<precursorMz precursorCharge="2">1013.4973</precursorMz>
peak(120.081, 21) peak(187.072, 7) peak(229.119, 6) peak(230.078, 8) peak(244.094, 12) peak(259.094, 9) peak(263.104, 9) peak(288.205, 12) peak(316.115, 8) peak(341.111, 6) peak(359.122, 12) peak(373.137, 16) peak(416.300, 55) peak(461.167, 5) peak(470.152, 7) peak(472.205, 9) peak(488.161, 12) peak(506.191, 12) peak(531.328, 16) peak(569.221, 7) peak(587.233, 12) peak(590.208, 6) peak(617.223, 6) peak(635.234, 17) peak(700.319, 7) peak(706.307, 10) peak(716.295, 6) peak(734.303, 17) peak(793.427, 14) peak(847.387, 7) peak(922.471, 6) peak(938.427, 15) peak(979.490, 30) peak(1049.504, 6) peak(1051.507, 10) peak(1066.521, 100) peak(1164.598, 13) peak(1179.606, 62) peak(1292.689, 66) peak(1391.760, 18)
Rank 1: FDGGEEVLISGEFN(deam)DLRK
P(correct): 99%
Modified residues: deamidation on N14; Calculated mass: 2024.9691 Da; Bond coverage: 11 of 17; From protein: 2,4-dienoyl-CoA reductase [(3E)-enoyl-CoA-producing], mitochondrial (DECR1, Q16698); Location: 299-316; Species: Homo sapiens; Measured neutral mass: 2024.980 Da
Fragment assignments:
peak(120.081, 21)[F immonium] peak(187.072, 7)[GE internal] peak(229.119, 6)[EV internal] peak(230.078, 8)[DGG internal] peak(244.094, 12)[GGE internal] peak(259.094, 9)[EE internal] peak(263.104, 9)[b2] peak(288.205, 12)[none] peak(316.115, 8)[GEE internal] peak(341.111, 6)[none] peak(359.122, 12)[DGGE internal] peak(373.137, 16)[GGEE internal] peak(416.300, 55)[y3] peak(461.167, 5)[none] peak(470.152, 7)[none] peak(472.205, 9)[none] peak(488.161, 12)[none] peak(506.191, 12)[b5] peak(531.328, 16)[y4] peak(569.221, 7)[none] peak(587.233, 12)[none] peak(590.208, 6)[none] peak(617.223, 6)[b6-H2O] peak(635.234, 17)[b6] peak(700.319, 7)[none] peak(706.307, 10)[a7] peak(716.295, 6)[b7-H2O] peak(734.303, 17)[b7] peak(793.427, 14)[y6] peak(847.387, 7)[b8] peak(922.471, 6)[y7] peak(938.427, 15)[none] peak(979.490, 30)[y8] peak(1049.504, 6)[y9-NH3] peak(1051.507, 10)[none] peak(1066.521, 100)[y9] peak(1164.598, 13)[none] peak(1179.606, 62)[y10] peak(1292.689, 66)[y11] peak(1391.760, 18)[y12]

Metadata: The analysed material came from Homo sapiens. The proteins underwent trypsin digestion. Fragmentation | HCD.